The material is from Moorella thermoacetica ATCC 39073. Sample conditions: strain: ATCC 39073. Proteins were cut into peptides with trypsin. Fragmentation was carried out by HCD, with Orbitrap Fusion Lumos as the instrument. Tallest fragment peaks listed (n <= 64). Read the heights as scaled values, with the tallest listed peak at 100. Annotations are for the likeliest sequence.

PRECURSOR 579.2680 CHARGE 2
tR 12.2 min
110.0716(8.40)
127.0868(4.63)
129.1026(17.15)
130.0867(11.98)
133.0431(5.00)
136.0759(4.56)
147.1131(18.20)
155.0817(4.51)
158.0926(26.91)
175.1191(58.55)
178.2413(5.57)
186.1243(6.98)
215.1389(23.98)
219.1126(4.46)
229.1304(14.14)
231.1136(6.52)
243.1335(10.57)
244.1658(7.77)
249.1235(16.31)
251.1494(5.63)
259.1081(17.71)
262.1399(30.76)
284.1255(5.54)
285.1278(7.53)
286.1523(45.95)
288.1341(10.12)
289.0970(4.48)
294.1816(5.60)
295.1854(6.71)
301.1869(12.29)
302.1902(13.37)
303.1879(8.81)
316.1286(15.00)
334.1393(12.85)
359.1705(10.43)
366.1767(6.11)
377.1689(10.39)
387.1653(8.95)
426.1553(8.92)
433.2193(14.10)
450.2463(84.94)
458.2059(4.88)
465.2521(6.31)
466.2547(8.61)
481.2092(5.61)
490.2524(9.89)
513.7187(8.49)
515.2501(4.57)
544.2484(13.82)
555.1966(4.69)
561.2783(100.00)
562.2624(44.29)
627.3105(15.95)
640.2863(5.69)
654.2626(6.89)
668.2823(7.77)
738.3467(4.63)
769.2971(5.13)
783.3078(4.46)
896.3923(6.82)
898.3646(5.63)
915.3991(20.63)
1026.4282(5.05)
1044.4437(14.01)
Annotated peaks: imm. H at 110.0716; y1-H2O at 129.1026; y1-NH3 at 130.0867; imm. C(cam) at 133.0431; y1 at 147.1131; a2 at 215.1389; b2 at 243.1335; y2 at 262.1399; int HLD at 366.1767; y3 at 377.1689; int C(+57.02)QH at 426.1553; y7++ at 458.2059; y4 at 490.2524; y8-H2O++ at 513.7187; int EC(+57.02)QH at 555.1966; y5 at 627.3105; a5 at 640.2863; b5 at 668.2823; y6-NH3 at 738.3467; b7 at 896.3923; y7 at 915.3991; y8-H2O at 1026.4282; y8 at 1044.4437
Top candidate: IEC(+57.02)QHLDDK
Probability: 0.99
Modified residues: carbamidomethylation on C3; Elemental formula: C47H76N14O18S; Precursor error: +2.7 ppm; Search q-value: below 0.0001; Measured neutral mass: 1156.521 Da; Stretches of unproven order: C3-Q4